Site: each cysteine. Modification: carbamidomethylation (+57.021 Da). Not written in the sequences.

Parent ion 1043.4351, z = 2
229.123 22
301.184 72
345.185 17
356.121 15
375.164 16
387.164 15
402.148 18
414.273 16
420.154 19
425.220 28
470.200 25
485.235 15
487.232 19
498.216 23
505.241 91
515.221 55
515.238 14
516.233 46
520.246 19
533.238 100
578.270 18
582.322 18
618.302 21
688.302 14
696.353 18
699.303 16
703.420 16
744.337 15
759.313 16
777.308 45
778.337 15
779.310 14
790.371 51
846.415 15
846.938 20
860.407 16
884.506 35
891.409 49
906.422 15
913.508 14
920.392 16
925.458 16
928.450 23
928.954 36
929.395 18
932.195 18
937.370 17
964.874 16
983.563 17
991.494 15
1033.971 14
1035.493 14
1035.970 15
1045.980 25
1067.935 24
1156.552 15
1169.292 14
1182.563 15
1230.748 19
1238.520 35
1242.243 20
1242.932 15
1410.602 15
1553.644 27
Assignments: 402.148 = b4-H2O+, 420.154 = b4+, 505.241 = a5+, 515.221 = b5-H2O+, 533.238 = b5+, 618.302 = y5+, 699.303 = b7-H2O+, 777.308 = y13++, 1238.520 = y10+, 1553.644 = y13+
First choice: GTCTLPSMEDMMNDINEK [0.60]
Measured neutral mass: 2084.856 Da

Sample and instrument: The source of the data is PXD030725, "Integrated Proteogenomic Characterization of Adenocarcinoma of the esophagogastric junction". Species: Homo sapiens. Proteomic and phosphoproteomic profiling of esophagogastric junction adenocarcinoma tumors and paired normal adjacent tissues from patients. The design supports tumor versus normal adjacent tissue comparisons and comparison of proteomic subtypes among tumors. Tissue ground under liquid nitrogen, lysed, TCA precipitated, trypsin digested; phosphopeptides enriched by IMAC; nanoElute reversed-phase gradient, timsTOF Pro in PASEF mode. Sample conditions: material: esophagogastric junction tissue. The peptides come from proteins digested with trypsin.